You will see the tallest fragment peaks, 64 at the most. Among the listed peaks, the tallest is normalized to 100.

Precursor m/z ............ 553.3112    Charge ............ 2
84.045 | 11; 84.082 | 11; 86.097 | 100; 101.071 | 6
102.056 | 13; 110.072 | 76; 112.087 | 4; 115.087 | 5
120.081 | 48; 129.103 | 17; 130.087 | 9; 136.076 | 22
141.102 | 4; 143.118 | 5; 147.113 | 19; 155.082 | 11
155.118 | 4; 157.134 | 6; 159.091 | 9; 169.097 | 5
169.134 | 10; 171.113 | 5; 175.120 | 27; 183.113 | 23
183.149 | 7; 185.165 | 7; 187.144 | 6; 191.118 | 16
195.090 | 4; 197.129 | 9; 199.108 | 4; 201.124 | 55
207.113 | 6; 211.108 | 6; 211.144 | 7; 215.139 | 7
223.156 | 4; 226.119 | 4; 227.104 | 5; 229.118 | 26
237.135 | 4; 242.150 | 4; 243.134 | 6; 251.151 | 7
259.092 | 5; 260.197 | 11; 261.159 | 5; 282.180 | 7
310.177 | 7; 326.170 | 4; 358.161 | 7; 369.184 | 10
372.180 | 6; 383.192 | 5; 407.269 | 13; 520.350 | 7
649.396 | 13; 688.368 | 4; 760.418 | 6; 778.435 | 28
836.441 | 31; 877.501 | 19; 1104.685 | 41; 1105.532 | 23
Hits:
1. EVVEELFLK 0.99
Mods: none; Chemical formula: C52H84N10O16; Precursor error: +1.1 ppm; Bond coverage: 7 of 8; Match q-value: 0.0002; From protein: Ski2-like helicase (SRIMR7_33485, A0ABY3ZA98); Position in protein: 383-391; Organism: Streptomyces rimosus; Precursor neutral mass: 1104.608 Da
Annotated peaks: y1 147.11 | y2 260.20 | y3 407.27 | y4 520.35 | y5 649.40 | y6 778.44 | y7 877.50 | b2 229.12 | y1-H2O 129.10 | y1-NH3 130.09 | y6-H2O 760.42 | b2-H2O 211.11 | b3-H2O 310.18 | a1 102.06 | a2 201.12 | int EL-CO 215.14 | int EL 243.13 | int EE 259.09 | int LF 261.16 | int VEE 358.16 | int EEL 372.18 | imm E-H2O 84.05 | imm K-NH3 84.08 | imm L/I 86.10 | imm F 120.08

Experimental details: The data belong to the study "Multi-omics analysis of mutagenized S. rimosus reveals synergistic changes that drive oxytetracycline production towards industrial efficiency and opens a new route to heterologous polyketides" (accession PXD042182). In terms of species, the sample is from Streptomyces rimosus subsp. rimosus. Sample conditions: material: cells. Enzyme used for proteolysis: trypsin. Note that the instrument was Q Exactive HF. The software merged each recognised isotope cluster into one peak at charge 1.